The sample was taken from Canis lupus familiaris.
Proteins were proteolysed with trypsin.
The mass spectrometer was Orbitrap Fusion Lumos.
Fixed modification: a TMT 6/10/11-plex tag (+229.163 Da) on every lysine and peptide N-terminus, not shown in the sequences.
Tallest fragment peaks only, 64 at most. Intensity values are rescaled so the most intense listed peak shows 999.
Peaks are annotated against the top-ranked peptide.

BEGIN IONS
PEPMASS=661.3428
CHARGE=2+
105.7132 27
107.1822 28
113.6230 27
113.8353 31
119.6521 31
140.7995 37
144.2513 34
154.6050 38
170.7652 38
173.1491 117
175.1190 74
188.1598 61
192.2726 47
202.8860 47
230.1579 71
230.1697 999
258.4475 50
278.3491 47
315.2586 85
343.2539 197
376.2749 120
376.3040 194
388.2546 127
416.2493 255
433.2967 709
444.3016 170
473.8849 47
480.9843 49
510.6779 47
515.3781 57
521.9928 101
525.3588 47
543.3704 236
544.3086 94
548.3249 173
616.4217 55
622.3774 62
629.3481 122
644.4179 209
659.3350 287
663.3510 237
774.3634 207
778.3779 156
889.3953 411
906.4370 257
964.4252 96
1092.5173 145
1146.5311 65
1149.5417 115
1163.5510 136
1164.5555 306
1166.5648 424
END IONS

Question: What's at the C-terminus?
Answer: It is lysine (K).

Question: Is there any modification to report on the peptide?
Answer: No.

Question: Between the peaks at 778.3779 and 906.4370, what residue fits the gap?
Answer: Delta = 128.0591; match: glutamine (Q) (residue mass 128.0586).

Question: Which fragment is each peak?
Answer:
y1 +K: 376.27
y2 +G: 433.30
y3 +D: 548.32
y4 +D: 663.35
y5 +D: 778.38
y6 +Q: 906.44
b1 +W: 416.25
b2 +Q: 544.31
b3 +D: 659.34
b4 +D: 774.36
b5 +D: 889.40
a1: 388.25
whole tag: 230.17

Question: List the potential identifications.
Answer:
1) WQDDDGK	0.99

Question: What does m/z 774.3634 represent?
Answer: m/z 774.3634: b4, the first 4 residues (WQDD), charge 1+.

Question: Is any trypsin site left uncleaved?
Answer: No, none.

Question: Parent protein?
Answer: Large ribosomal subunit protein uL3 (A0A8C0N6L0), residues 158 to 164 (not unique: other genes encoding it, 2).